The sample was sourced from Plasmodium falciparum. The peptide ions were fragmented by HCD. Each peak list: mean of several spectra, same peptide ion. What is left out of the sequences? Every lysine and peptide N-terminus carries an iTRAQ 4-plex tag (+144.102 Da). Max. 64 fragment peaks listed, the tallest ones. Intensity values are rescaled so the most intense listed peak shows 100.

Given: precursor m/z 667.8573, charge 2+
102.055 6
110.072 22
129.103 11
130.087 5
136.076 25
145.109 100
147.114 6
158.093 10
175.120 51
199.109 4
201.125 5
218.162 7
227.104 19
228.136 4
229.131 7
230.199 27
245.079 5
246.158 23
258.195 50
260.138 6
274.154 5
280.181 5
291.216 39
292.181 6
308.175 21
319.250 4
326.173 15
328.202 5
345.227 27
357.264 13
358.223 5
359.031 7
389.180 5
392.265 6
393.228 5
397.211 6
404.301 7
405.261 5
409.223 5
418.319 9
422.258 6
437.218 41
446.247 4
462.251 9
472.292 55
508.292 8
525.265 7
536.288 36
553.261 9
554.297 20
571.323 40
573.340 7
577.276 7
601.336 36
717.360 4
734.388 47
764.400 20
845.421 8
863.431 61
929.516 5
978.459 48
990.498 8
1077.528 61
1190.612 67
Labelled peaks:
175.120	y1 +R
246.158	y2 +A
345.227	y3 +V
571.323	y5 +PE
734.388	y6 +Y
863.431	y7 +E
978.459	y8 +D
1077.528	y9 +V
258.195	b1 +L
357.264	b2 +V
472.292	b3 +D
601.336	b4 +E
764.400	b5 +Y
990.498	b7 +PE
158.093	y1-NH3
229.131	y2-NH3
328.202	y3-NH3
554.297	y5-NH3
717.360	y6-NH3
845.421	y7-H2O
230.199	a1
573.340	a4
199.109	internal-PE-CO
227.104	internal-PE
245.079	internal-DE
326.173	internal-PEV
397.211	internal-PEVA
102.055	E immonium
136.076	Y immonium
145.109	tag ion
Candidate: LVDEYPEVAR
ID confidence: 99%
Competing matches: none in contention
Chemical formula: C57[13C]3H95N14[15N]O19; Monoisotopic mass: 1333.7000 Da; Stretches of unproven order: P6-E7